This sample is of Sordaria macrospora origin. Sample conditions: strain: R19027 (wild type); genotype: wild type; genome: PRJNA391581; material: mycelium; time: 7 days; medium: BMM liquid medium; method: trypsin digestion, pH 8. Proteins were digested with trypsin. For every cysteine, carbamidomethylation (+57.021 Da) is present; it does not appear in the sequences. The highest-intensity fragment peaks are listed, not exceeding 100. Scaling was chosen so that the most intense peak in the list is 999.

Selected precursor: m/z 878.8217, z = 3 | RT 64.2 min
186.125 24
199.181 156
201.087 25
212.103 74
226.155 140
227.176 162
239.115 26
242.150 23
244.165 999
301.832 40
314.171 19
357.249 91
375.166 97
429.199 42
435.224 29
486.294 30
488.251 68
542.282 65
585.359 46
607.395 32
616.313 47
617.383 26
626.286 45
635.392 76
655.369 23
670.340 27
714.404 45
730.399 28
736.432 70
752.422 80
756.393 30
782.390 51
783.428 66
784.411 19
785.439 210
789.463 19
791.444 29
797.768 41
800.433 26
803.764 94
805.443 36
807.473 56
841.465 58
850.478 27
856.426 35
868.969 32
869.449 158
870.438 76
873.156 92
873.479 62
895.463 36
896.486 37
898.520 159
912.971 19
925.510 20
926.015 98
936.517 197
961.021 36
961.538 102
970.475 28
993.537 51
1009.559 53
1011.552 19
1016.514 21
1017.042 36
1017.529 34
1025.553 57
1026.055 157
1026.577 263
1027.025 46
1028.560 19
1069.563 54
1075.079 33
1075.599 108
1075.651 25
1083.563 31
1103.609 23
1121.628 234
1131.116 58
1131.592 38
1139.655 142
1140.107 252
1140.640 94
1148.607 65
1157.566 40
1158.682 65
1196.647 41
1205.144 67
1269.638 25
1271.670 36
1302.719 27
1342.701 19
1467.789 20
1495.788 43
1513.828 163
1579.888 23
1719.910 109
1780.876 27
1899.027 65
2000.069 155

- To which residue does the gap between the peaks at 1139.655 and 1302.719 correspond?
  Delta = 163.064; match: tyrosine (Y) (residue mass 163.063).

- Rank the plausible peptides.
  LLLGTHTAEGKPNYLQIAEVEIPK - 0.99

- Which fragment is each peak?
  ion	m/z
y2 +PK	244.165
y3 +I	357.249
y4 +E	486.294
y5 +V	585.359
y6 +E	714.404
y7 +A	785.439
y8 +I	898.520
y9 +Q	1026.577
y10 +L	1139.655
y11 +Y	1302.719
y13 +PN	1513.828
y17	1899.027
y18 +T	2000.069
b2 +LL	227.176
b6	635.392
b7 +T	736.432
b8 +A	807.473
b9 +E	936.517
b10 +G	993.537
b11 +K	1121.628
b14 +PNY	1495.788
b16^2+ +LQ	868.969
b17^2+ +I	925.510
b18^2+ +A	961.021
b19^2+ +E	1025.553
b20^2+ +V	1075.079
y2-18	226.155
y9-17	1009.559
y15-17^2+	841.465
b6-18	617.383
b8-18	789.463
b11-18	1103.609
b16-17	1719.910
b19-17^2+	1017.042
a2	199.181
a6	607.395
a14	1467.789
p-17^3+	873.156
internal-GK	186.125
internal-AE	201.087
internal-PN	212.103
internal-TH	239.115
internal-LQ	242.150
internal-IAE	314.171
internal-PNY	375.166
internal-AEVE	429.199
internal-PNYL	488.251
internal-PNYLQ	616.313

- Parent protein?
  Histone-binding protein RBBP4-like N-terminal domain-containing protein (SMACR_06531, A0A8S8ZW92), residues 75 to 98.